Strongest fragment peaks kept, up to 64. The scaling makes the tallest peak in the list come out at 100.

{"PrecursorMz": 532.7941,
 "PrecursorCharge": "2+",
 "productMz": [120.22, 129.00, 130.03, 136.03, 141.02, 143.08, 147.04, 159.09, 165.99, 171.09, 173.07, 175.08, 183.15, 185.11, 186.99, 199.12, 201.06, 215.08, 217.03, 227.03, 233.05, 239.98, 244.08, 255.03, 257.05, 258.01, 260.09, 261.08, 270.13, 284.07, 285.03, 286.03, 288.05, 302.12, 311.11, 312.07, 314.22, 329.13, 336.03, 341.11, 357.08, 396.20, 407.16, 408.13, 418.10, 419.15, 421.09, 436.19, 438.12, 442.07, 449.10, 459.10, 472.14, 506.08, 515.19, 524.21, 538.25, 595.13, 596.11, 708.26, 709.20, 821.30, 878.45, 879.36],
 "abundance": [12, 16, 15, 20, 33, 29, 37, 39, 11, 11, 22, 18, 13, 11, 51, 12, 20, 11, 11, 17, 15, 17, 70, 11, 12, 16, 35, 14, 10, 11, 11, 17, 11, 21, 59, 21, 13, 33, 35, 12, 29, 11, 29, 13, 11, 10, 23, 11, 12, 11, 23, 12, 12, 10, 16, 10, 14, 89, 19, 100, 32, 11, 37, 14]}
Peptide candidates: {"EGKLVT(ph)LPK": "toss-up, 60%", "VSAVLYQER": "long shot, 10%"}
What each peak is for the first candidate: y1-H2O = 129.00, y1 = 147.04, a2 = 159.09, b2 = 186.99, y2-NH3 = 227.03, y2 = 244.08, y3 = 357.08, y4 = 538.25, b6 = 708.26, b6 iso1 = 709.20, b7 = 821.30, y7 = 878.45, y7 iso1 = 879.36

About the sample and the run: Sample organism: Mus musculus. Instrument used: Orbitrap Fusion Lumos. The fragment scans are low resolution (about ±0.5 m/z).